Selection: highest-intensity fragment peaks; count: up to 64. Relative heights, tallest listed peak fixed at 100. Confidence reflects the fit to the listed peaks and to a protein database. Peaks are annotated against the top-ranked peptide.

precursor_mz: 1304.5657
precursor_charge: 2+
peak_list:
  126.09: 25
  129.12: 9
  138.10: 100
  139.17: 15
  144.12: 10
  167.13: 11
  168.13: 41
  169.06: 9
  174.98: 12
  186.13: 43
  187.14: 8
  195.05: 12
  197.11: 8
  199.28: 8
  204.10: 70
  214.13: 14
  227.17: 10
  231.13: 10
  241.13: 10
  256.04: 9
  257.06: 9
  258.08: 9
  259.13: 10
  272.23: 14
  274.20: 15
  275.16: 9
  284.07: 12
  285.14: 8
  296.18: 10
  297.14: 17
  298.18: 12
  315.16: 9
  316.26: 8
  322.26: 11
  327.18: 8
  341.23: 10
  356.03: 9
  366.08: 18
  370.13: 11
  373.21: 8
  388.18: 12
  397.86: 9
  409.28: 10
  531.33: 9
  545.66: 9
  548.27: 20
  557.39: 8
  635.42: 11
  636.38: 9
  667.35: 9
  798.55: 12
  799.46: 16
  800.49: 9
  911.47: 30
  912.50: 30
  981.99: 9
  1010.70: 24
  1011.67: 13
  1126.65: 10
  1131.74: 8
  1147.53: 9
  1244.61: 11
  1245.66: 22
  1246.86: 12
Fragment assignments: no ion series assigned
Interpretation: none found
Observed mass: 2607.117 Da

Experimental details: Organism of origin: Mus musculus. The measurements were made on Orbitrap Fusion Lumos. MS2 resolution: low (0.5 m/z tolerance).